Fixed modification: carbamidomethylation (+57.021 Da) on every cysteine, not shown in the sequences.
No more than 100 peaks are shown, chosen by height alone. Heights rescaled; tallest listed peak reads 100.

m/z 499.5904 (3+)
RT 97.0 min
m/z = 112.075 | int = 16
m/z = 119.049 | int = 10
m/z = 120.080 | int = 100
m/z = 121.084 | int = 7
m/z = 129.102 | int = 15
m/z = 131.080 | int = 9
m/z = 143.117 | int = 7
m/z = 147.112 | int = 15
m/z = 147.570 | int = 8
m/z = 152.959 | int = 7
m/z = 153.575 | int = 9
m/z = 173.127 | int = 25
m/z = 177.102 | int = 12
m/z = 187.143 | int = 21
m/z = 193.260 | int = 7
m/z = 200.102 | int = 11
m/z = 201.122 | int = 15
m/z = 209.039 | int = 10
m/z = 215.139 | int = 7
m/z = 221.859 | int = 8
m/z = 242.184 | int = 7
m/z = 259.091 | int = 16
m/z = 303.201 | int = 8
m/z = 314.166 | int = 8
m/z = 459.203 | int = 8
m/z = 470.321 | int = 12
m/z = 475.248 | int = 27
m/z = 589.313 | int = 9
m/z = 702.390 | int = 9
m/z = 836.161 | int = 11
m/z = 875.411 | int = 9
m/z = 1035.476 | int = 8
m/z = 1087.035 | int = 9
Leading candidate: SLEEIFGFVGDGVK [90%]
Modified residues: none
Elemental formula: C69H105N15O22
Calculated monoisotopic mass: 1495.7559 Da
Share of listed intensity explained: 51%
Cleavages seen: 5 of 13
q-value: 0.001
Taxon: Nitrospira moscoviensis
Observed mass: 1495.749 Da
Stretches of unproven order: S1-L2, I5-V9, G10-D11, G12-V13
Annotated peaks: imm F 120.080; imm F 13C 121.084; y1-H2O 129.102; y1 147.112; a2 173.127; b2 201.122; internal EE 259.091; y3 303.201; b4 459.203; y5 475.248

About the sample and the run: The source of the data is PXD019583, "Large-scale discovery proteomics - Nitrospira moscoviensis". Source species: Nitrospira moscoviensis. Sample conditions: run type: fraction series; strain: M-1; genome: NZ_CP011801.1; material: cells; medium: NOB mineral salts medium with nitrite; setting: membrane bioreactor, steady state; extract: soluble protein fraction, high pH reversed-phase fractionated; fraction: high pH fraction 6. Protein cleavage by trypsin. Instrument for these spectra: Q Exactive.